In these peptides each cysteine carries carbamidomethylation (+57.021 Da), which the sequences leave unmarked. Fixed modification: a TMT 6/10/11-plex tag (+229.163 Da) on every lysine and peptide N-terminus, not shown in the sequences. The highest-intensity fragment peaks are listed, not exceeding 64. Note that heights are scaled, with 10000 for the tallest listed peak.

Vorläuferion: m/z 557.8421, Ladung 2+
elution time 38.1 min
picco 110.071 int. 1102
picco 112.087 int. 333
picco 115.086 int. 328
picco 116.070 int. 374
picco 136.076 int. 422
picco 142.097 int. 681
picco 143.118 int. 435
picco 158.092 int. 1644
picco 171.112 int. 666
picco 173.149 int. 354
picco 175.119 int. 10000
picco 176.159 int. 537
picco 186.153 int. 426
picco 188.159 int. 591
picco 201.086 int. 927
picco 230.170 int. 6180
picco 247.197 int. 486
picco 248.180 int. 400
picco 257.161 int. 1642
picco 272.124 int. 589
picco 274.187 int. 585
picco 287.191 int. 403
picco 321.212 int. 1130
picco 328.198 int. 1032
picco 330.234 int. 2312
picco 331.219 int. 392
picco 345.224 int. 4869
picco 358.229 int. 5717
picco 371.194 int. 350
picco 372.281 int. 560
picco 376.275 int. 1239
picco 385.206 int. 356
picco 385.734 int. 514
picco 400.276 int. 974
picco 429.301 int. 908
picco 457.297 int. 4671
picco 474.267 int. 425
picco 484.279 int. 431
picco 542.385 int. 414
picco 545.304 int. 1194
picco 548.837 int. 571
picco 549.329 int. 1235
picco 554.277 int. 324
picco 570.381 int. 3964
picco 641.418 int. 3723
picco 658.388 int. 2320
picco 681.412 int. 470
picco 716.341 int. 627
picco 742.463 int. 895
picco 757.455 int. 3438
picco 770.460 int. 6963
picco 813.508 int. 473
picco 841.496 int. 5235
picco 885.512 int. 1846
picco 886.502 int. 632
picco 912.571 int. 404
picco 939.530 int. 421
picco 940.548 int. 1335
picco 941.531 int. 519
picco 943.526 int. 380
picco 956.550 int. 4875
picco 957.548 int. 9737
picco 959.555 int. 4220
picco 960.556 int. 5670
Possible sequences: {"QVIAEAVR": 0.99}
PTMs: only the fixed ones
Molecular formula: C46[13C]4H88N13[15N]O14
Theoretical neutral mass: 1113.6709 Da
Explained intensity: 63%
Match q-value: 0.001
Cleavage: one end was not made by the enzyme
Ion assignments: immonium R-NH3 = 112.087, internal-AV-CO = 143.118, y1-NH3 = 158.092, internal-AV = 171.112, y1 = 175.119, internal-AE = 201.086, intact tag = 230.170, y2-NH3 = 257.161, internal-AEA = 272.124, y2 = 274.187, y3-NH3 = 328.198, a1 = 330.234, y3 = 345.224, b1 = 358.229, internal-AEAV = 371.194, internal-IAEA = 385.206, a2 = 429.301, b2 = 457.297, y4 = 474.267, a3 = 542.385, y5 = 545.304, prec-H2O^2+ = 548.837, prec-NH3^2+ = 549.329, b3 = 570.381, b4 = 641.418, y6 = 658.388, a5 = 742.463, y7 = 757.455, b5 = 770.460, a6 = 813.508, b6 = 841.496

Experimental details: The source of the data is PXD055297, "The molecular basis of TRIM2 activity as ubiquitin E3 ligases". Species in the dataset: Homo sapiens and Mus musculus. Sample details: method: TMT isobaric labelling, high pH reversed-phase fractionation, nanoLC-MS/MS DDA; fraction: fraction 10. The digesting enzyme was trypsin. Fragmentation method: HCD.